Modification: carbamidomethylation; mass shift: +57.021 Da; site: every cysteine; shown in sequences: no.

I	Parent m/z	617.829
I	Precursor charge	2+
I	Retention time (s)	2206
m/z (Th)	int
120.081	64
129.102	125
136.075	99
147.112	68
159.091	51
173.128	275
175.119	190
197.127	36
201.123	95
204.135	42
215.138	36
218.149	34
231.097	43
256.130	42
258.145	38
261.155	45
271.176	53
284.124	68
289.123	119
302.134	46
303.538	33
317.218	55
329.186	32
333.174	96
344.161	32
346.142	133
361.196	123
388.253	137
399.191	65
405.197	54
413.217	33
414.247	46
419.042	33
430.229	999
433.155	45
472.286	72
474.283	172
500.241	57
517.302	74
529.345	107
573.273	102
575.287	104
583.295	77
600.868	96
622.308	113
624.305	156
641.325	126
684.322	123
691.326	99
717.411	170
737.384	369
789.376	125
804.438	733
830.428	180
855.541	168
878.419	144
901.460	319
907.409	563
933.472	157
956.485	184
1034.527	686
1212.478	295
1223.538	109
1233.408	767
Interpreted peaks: 804.438 y8+, 1034.527 y10+, 173.128 a2+, 717.411 y7+, 933.472 y9+, 388.253 y4+, 129.102 y1-H2O+, 201.123 b2+, 517.302 y5+, 147.112 y1+, 284.124 internal TEA-H2O, 500.241 b5-H2O+, 317.218 y3+, 302.134 internal TEA, 204.135 y2+
Proposed peptide: SITESVTEALGK
Estimated probability: 99%
Modified residues: none
Calculated mass: 1233.6452 Da
Explained intensity: 28%
Cleavages seen: 9 of 11
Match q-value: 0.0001
From protein: Uncharacterized protein (CHLRE_17g734516v5, A8IW48)
Precursor neutral mass: 1233.643 Da

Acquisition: The sample was obtained from Chlamydomonas reinhardtii. Conditions of this sample: material: cells, membrane-enriched pellet; treatment: control (UV-B blocked); time: 16 h; medium: High Salt Medium. For digestion, trypsin was used. Instrument: Q Exactive HF.